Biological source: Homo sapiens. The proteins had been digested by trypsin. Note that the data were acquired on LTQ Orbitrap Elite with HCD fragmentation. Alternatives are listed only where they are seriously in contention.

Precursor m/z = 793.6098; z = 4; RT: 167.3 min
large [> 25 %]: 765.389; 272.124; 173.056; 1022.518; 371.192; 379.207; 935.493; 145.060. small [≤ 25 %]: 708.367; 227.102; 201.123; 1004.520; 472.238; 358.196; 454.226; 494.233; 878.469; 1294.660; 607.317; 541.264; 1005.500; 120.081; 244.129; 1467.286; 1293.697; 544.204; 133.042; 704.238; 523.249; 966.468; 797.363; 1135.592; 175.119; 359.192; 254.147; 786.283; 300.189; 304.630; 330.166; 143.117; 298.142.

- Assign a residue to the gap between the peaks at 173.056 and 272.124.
  The peaks are 99.068 apart, matching valine (V) with residue mass 99.068.

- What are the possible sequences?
  [+43.0058]-EVVTSEDGSDC[+57.0215]PEAMDLGTLSGIGTLDGFR
Confidence in the match: fairly high

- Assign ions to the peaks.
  [(120.081, "imm F"), (133.042, "imm C(cam)"), (145.060, "a1"), (173.056, "b1"), (175.119, "y1"), (201.123, "int VT"), (227.102, "int PE"), (244.129, "a2"), (272.124, "b2"), (298.142, "int PEA"), (300.189, "int VVT"), (330.166, "int TLD"), (359.192, "int GTLS"), (371.192, "b3"), (379.207, "y3"), (454.226, "b4-H2O"), (472.238, "b4"), (494.233, "y4"), (541.264, "b5-H2O"), (544.204, "int PEAMD"), (607.317, "y5"), (708.367, "y6"), (765.389, "y7"), (878.469, "y8"), (935.493, "y9"), (966.468, "y19-H2O++"), (1004.520, "y10-H2O"), (1005.500, "y10-NH3"), (1022.518, "y10")]

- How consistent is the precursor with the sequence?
  The expected m/z is 793.6078, making the error +2.6 ppm.

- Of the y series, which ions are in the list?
  y1, y3, y4, y5, y6, y7, y8, y9 and y10.

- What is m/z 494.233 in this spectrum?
  That peak, m/z 494.233, is y4: the last 4 residues (DGFR), charge 1+.